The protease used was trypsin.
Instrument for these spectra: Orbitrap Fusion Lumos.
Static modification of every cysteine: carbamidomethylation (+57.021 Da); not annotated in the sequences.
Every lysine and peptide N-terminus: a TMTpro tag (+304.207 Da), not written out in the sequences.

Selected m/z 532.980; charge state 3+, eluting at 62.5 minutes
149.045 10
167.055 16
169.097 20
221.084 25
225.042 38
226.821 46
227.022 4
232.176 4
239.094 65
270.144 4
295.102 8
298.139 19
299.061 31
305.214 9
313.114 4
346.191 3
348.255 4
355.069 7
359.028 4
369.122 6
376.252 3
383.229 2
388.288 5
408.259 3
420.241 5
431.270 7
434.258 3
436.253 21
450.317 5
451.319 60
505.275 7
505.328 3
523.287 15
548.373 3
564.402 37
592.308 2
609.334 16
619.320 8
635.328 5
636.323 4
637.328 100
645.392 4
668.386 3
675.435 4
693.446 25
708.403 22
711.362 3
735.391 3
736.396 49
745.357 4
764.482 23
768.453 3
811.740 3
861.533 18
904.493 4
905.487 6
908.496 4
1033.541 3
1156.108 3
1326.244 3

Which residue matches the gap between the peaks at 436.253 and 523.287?
The match is serine (S): gap 87.034, residue mass 87.032.

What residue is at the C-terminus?
Lysine, K.

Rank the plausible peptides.
MSNVPAELK (99%)

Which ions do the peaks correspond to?
637.33 (b3), 451.32 (y1), 736.40 (b4), 564.40 (y2), 693.45 (y3), 764.48 (y4), 708.40 (a4), 436.25 (b1), 169.10 (internal-PA), 298.14 (internal-PAE), 861.53 (y5), 609.33 (a3), 523.29 (b2), 305.21 (cleaved tag), 619.32 (b3-H2O), 431.27 (y5²⁺), 505.28 (b2-H2O), 675.44 (y3-H2O), 904.49 (b6), 408.26 (a1)

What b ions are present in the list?
b1, b2, b3, b4 and b6.

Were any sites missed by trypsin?
Zero missed sites.